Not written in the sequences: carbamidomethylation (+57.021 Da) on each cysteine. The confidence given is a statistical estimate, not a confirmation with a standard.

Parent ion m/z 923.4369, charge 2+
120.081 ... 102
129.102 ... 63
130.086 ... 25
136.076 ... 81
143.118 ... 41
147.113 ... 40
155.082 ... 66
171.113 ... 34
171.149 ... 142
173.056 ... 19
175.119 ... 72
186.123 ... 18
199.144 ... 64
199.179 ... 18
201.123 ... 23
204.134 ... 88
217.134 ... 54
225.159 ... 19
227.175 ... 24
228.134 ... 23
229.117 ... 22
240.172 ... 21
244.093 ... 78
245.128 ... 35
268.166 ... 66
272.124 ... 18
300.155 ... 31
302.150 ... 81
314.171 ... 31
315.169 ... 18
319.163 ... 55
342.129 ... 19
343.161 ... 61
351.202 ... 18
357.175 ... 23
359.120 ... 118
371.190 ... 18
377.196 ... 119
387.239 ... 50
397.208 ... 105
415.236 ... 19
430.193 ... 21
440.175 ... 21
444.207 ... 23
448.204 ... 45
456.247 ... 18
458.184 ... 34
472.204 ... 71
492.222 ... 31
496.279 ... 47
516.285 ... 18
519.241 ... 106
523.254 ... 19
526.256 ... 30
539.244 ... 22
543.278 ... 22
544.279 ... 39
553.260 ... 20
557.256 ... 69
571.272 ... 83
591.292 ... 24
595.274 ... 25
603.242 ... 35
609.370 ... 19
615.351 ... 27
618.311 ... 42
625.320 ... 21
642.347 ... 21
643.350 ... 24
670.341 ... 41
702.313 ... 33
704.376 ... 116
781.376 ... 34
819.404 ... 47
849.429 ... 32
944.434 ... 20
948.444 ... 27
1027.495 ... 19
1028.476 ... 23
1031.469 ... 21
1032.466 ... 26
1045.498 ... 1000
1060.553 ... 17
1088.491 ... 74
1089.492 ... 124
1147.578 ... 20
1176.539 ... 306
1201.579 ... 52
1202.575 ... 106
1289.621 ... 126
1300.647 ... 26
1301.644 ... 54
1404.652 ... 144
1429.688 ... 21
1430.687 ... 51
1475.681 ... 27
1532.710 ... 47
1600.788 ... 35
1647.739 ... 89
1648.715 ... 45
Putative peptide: VVDGADLMPEDIVDMAR (prob. 0.99)
Mods: none
Elemental formula: C77H128N20O28S2
Matched intensity: 52%
Cleavages seen: 14 of 16
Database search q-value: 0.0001
What each peak is:
171.149: a2
173.056: int. DG
175.119: y1
199.144: b2
201.123: int. DL-CO
229.117: int. DL
244.093: int. DGA
272.124: int. VDG
300.155: int. ADL
314.171: b3
342.129: int. PED
343.161: int. VDGA
357.175: int. GADL
359.120: int. DGAD
371.190: b4
377.196: y3
492.222: y4
523.254: y9 2+
539.244: b6-H2O
557.256: b6
591.292: y5
642.347: a7
670.341: b7
704.376: y6
819.404: y7
948.444: y8
1028.476: y9-NH3
1045.498: y9
1176.539: y10
1289.621: y11
1404.652: y12
1475.681: y13
1532.710: y14
1647.739: y15
Probably co-isolated: FPGLEVLGSYYVAEDGK (2+, m/z 922.46): y1 147.113, y2 204.134, b2 245.128, b3 302.150, y3 319.163, b4 415.236, y4 448.204, y5 519.241, b5 544.279, y6 618.311, y7 781.376, y8 944.434, y9 1031.469, y10 1088.491, y11 1201.579, y12 1300.647, y13 1429.688

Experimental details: Sample details: organism: Metallosphaera javensis; material: whole cells; treatment: none (host monoculture). Protease: trypsin. The peptide ions were fragmented by HCD; the mass spectrometer was Orbitrap Exploris 480.